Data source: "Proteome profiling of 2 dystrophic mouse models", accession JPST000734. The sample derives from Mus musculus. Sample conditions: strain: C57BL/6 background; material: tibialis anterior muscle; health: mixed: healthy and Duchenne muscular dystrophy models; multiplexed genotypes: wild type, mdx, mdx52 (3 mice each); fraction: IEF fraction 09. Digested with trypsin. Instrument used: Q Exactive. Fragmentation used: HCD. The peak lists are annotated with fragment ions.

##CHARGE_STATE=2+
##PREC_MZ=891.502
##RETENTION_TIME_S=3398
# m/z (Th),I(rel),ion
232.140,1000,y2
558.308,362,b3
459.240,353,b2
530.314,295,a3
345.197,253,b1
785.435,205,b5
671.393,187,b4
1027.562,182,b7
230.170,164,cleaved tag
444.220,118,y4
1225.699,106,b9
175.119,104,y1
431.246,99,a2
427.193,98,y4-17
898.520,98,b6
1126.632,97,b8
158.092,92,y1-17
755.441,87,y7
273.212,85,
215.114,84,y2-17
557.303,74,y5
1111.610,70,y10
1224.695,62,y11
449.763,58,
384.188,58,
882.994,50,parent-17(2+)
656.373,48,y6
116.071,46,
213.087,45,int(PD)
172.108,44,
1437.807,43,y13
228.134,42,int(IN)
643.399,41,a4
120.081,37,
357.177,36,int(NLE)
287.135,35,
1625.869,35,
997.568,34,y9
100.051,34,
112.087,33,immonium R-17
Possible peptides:
1) (+229.16)-DNVINLEVVLPDGR, probability 99%
PTMs: a TMT 6/10/11-plex tag on the N-terminus
Calculated mass: 1780.9886 Da
Intensity explained: 91%
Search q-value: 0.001
Protein match: Probable D-lactate dehydrogenase, mitochondrial (Ldhd, Q7TNG8)
Species: Mus musculus
Order not fixed by the main ion series: P11-D12